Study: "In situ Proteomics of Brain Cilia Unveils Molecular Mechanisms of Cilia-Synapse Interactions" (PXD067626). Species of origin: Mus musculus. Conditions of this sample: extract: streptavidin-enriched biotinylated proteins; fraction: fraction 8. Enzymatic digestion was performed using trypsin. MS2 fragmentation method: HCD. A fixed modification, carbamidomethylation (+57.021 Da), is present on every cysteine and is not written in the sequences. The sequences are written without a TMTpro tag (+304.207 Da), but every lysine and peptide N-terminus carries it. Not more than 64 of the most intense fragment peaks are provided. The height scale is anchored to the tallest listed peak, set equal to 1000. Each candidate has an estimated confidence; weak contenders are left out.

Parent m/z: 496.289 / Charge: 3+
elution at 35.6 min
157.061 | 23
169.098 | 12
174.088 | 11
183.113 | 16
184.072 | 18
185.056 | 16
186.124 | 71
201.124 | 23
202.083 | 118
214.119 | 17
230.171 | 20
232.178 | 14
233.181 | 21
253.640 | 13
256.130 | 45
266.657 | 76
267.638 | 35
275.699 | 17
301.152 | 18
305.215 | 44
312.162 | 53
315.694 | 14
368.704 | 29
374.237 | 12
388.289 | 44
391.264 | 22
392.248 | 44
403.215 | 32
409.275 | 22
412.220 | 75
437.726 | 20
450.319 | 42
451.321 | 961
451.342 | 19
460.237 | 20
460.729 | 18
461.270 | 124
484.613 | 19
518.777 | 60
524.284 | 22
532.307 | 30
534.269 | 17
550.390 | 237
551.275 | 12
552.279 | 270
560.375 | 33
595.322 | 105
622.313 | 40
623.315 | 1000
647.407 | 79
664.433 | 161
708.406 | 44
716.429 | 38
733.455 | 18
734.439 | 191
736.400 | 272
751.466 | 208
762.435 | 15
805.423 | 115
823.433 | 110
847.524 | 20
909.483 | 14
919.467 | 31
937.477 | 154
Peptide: SCALSNVK (prob. 99%)
Modifications: only the fixed ones; Chemical formula: C51[13C]14H113N13[15N]4O19S; Theoretical neutral mass: 1485.8470 Da; Explained intensity: 81%; Cleavages seen: 7 of 7; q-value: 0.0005; Source protein: Cytosolic 10-formyltetrahydrofolate dehydrogenase (Aldh1l1, Q8R0Y6); Species: Mus musculus; Precursor neutral mass: 1485.845 Da
Assignments:
mz,ion
451.321,y1 +K
550.390,y2 +V
275.699,y2^2
664.433,y3 +N
751.466,y4 +S
392.248,b1 +S
552.279,b2 +C
623.315,b3 +A
736.400,b4 +L
823.433,b5 +S
937.477,b6 +N
647.407,y3-17
733.455,y4-18
734.439,y4-17
847.524,y5-17
534.269,b2-18
805.423,b5-18
919.467,b6-18
524.284,a2
595.322,a3
708.406,a4
909.483,a6
174.088,int(SN-28)
183.113,int(LS-18)
184.072,int(SN-18)
186.124,int(NV-28)
201.124,int(LS)
202.083,int(SN)
214.119,int(NV)
301.152,int(SNV)
305.215,tag ion